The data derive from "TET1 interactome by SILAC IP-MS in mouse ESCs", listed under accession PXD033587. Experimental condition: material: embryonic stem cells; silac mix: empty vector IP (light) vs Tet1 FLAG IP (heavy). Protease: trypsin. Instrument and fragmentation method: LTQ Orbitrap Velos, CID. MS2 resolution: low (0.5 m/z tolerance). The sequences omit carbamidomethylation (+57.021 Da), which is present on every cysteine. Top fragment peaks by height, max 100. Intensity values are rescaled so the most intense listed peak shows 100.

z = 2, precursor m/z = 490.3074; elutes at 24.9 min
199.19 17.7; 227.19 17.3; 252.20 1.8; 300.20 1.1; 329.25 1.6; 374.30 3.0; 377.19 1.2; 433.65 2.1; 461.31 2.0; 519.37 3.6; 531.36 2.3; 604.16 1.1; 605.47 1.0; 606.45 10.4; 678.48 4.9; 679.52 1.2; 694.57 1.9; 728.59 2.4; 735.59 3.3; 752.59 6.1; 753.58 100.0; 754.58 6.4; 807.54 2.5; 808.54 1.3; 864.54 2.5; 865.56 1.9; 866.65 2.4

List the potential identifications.
IIFSPVAPK[Label:13C(6)15N(2)]
Match confidence: 99%

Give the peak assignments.
a2 = 199.19, b2 = 227.19, y2 = 252.20, b3 = 374.30, b4 = 461.31, y5 = 519.37, y6 = 606.45, b7 = 728.59, y7-H2O = 735.59, y7 = 753.58, y7+i = 754.58, b8-H2O = 807.54, y8 = 866.65

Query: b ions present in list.
b2, b3, b4 and b7.